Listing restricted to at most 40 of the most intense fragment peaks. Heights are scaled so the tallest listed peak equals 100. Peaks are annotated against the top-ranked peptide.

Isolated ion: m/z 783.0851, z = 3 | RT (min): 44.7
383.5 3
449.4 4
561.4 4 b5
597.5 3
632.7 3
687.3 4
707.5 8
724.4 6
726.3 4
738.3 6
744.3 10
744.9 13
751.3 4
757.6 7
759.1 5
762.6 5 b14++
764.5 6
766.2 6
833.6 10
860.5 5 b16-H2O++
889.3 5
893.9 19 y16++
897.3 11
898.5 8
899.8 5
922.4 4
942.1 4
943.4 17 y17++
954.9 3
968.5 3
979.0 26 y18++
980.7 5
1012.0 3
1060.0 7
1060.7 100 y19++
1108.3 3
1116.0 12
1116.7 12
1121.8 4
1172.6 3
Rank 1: NIYAVGDAIEVYSQLTHKPTK (probable, 90%)
Explained intensity: 48%
Backbone bonds with an ion: 5 of 20
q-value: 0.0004
From protein: NADPH-dependent 2,4-dienoyl-CoA reductase/sulfur reductase-like enzyme (C8U37_10848, A0A2T5IKY5)
Protein positions: 276-296
Species: Trichococcus patagoniensis
Measured neutral mass: 2346.233 Da

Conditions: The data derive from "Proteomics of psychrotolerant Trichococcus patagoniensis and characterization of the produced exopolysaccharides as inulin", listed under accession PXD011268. The analysed material came from Trichococcus patagoniensis. Sample details: strain: DSM 18806T; material: cells; treatment: growth at 0 °C; extract: French press lysate, in-gel tryptic digest; fraction: gel slice b. The enzyme used for digestion was trypsin. Peptides were fragmented with CID and the spectra were recorded on LTQ Orbitrap. Fragment m/z values are accurate only to about 0.5.